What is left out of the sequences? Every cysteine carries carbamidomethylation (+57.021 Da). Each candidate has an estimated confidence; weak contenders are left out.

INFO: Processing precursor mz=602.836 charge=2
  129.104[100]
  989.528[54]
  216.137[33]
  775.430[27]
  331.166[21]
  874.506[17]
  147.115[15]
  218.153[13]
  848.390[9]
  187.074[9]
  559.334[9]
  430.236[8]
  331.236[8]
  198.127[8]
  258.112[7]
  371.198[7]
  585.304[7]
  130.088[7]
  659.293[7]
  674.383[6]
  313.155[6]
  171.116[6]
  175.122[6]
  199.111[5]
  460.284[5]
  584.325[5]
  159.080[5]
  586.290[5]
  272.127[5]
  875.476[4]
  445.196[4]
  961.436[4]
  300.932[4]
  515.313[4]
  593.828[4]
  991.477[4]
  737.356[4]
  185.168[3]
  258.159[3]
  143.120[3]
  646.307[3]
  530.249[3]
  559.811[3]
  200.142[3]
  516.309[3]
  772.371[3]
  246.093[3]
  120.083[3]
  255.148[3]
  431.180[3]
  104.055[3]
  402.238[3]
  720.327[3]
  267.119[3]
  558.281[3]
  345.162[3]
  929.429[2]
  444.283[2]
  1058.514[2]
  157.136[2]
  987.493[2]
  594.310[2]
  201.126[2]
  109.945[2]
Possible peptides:
  SKDVTDVEIAK [0.99]
Calculated monoisotopic mass: 1203.6347 Da | Intensity explained: 66% | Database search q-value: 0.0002 | Precursor neutral mass: 1203.657 Da | Residues whose order the peaks leave open: S1-K2, D6-V7
Peak annotations: 129.104 y1-H2O+, 130.088 y1-NH3+, 147.115 y1+, 198.127 b2-H2O+, 199.111 b2-NH3+, 200.142 y2-H2O+, 201.126 y2-NH3+, 216.137 b2+, 218.153 y2+, 313.155 b3-H2O+, 331.166 b3+, 331.236 y3+, 402.238 a4+, 430.236 b4+, 445.196 internal TDVE, 460.284 y4+, 593.828 p-H2O++, 674.383 y6+, 775.430 y7+, 874.506 y8+, 989.528 y9+

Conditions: The sample: material: bacterial cells; medium: meat simulation medium; time: exponential growth phase. The protease used was trypsin. For these measurements the instrument was Q Exactive HF-X and fragmentation was done by HCD.